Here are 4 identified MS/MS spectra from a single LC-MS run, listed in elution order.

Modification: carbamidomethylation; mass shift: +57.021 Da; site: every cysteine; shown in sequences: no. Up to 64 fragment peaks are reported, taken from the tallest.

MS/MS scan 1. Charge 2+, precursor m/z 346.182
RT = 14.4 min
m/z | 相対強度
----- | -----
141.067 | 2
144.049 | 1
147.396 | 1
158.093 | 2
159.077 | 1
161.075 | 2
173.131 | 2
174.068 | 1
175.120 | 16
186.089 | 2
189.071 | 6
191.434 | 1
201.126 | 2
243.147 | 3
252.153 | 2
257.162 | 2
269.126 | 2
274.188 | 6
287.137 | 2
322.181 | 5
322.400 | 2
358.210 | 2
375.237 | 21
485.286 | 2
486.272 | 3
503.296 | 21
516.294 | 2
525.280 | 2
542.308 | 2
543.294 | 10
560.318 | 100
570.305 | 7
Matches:
1. MGQTVR, probability 0.99
Annotated peaks:
158.093 y1-NH3
161.075 a2
173.131 int(TV-CO)
175.120 y1
186.089 int(GQ)
189.071 b2
201.126 int(TV)
243.147 y4-H2O++
252.153 y4++
257.162 y2-NH3
269.126 int(GQT-H2O)
274.188 y2
287.137 int(GQT)
358.210 y3-NH3
375.237 y3
485.286 y4-H2O
486.272 y4-NH3
503.296 y4
542.308 y5-H2O
543.294 y5-NH3
560.318 y5

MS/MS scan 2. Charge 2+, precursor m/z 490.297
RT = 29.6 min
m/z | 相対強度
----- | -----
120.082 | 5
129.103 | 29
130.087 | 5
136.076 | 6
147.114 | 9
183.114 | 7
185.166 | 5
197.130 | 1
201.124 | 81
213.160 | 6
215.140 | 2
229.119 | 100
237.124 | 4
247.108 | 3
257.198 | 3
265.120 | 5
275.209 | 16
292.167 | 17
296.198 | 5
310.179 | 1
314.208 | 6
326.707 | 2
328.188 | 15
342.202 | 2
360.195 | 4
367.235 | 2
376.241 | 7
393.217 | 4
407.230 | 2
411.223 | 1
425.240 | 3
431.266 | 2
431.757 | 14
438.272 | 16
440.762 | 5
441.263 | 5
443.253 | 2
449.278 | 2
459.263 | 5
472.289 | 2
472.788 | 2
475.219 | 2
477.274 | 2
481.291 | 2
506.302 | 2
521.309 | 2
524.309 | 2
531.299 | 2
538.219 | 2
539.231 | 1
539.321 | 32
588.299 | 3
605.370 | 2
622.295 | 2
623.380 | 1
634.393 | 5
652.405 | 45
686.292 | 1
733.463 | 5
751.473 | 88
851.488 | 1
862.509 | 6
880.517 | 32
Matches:
1. VEVLTYKK, probability 0.99
Annotated peaks:
129.103 y1-H2O
130.087 y1-NH3
136.076 Y immonium
147.114 y1
185.166 int(VL-CO)
197.130 int(LT-H2O)
201.124 a2
213.160 int(VL)
215.140 int(LT)
229.119 b2
237.124 int(TY-CO)
247.108 int(TY-H2O)
257.198 y2-H2O
265.120 int(TY)
275.209 y2
292.167 int(YK)
296.198 int(VLT-H2O)
310.179 b3-H2O
314.208 int(VLT)
326.707 y5++
328.188 b3
342.202 int(EVL)
367.235 y6-H2O++
376.241 y6++
393.217 int(TYK)
431.757 y7-H2O++
438.272 y3
440.762 y7++
441.263 y7++ 13C
443.253 int(EVLT)
477.274 int(VLTY)
481.291 parent-H2O++
506.302 int(LTYK)
521.309 y4-H2O
524.309 b5-H2O
539.321 y4
634.393 y5-H2O
652.405 y5
733.463 y6-H2O
751.473 y6
862.509 y7-H2O
880.517 y7

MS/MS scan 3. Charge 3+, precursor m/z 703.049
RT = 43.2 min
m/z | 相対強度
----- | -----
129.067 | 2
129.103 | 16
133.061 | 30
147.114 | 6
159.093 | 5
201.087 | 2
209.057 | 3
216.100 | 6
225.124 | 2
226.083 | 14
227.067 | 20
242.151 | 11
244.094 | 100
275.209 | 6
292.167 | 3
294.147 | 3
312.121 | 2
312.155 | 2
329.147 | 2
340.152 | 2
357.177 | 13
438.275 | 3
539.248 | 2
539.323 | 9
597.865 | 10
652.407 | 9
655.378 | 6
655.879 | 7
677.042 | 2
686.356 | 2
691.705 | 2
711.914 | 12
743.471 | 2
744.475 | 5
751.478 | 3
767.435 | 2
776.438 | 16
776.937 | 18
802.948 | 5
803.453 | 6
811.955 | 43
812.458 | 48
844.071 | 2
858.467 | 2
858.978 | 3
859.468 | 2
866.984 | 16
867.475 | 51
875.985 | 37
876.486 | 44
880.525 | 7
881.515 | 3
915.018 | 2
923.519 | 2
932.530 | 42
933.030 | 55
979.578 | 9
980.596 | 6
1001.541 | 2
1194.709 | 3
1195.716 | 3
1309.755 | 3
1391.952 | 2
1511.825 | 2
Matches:
1. DQIQAELDSKVEVLTYKK, probability 0.99
Annotated peaks:
129.103 y1-H2O
147.114 y1
201.087 int(AE)
216.100 a2
226.083 b2-H2O
227.067 b2-NH3
242.151 int(QI)
244.094 b2
275.209 y2
292.167 int(YK)
329.147 int(QAE)
340.152 b3-NH3
357.177 b3
438.275 y3
539.248 b5-NH3
539.323 y4
597.865 y10++
652.407 y5
655.378 y11++
655.879 y11++ 13C
711.914 y12++
751.478 y6
767.435 y13-H2O++
776.438 y13++
776.937 y13++ 13C
802.948 y14-H2O++
803.453 y14-NH3++
811.955 y14++
812.458 y14++ 13C
866.984 y15-H2O++
867.475 y15-NH3++
875.985 y15++
876.486 y15++ 13C
880.525 y7
923.519 y16-H2O++
932.530 y16++
933.030 y16++ 13C
979.578 y8
1194.709 y10
1195.716 y10 13C
1309.755 y11

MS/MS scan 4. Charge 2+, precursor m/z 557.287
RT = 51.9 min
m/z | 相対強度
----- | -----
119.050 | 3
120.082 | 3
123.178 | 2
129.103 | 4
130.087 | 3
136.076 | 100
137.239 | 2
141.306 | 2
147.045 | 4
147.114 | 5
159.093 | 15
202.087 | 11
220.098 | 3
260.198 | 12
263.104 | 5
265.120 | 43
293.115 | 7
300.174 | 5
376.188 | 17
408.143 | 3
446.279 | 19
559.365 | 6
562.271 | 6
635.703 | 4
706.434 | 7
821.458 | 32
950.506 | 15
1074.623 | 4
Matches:
1. YQ(+0.98)DFLWLK, probability 0.99
Annotated peaks:
120.082 F immonium
129.103 y1-H2O
130.087 y1-NH3
136.076 Y immonium
147.114 y1
159.093 W immonium
260.198 y2
263.104 int(DF)
265.120 a2
293.115 b2
300.174 int(LW)
376.188 int(DFL)
408.143 b3
446.279 y3
559.365 y4
562.271 int(DFLW)
706.434 y5
821.458 y6
950.506 y7

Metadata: The sample originates from Homo sapiens. Protein cleavage by trypsin. Fragmented by HCD.